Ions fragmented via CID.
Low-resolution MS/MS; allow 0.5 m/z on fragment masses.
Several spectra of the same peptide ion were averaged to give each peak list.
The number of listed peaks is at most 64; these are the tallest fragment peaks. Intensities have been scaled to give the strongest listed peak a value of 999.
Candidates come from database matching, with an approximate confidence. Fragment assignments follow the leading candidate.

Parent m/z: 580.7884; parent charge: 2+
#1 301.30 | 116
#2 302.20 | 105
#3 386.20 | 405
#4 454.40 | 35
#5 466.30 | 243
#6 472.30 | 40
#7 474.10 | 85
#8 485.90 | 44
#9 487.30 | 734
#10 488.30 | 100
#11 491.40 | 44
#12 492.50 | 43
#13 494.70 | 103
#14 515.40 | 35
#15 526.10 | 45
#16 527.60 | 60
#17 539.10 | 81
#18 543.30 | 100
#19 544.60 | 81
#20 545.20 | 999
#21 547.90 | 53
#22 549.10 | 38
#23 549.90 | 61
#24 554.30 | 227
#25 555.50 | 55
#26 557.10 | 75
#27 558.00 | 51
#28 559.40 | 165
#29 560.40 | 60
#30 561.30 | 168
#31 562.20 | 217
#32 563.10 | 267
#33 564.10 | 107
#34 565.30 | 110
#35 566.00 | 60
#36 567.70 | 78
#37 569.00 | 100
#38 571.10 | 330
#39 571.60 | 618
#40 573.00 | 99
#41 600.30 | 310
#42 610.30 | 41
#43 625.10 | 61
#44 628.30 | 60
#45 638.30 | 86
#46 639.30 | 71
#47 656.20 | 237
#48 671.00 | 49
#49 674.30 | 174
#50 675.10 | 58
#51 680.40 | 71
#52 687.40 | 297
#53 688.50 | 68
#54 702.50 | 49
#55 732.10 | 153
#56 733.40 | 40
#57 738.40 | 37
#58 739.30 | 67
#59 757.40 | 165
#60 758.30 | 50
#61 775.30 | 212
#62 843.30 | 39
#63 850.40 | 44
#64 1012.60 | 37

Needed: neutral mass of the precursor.
In daltons, 1159.562, from (m/z − 1.00728) × 2.

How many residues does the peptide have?
11 residues.

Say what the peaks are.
{"y3": 386.20, "y4": 487.30, "y5": 600.30, "y6": 687.40, "y8(2+)": 466.30, "y9(2+)": 494.70, "b5": 474.10, "b6": 561.30, "b7": 674.30, "b8": 775.30, "b6-H2O": 543.30, "b7-H2O": 656.20, "b8-H2O": 757.40, "precursor-H2O(2+)": 571.60, "y4 iso1": 488.30, "y6 iso1": 688.50, "b8-H2O iso1": 758.30}

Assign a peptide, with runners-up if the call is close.
DGGPFSITPNR
Estimated probability: 0.99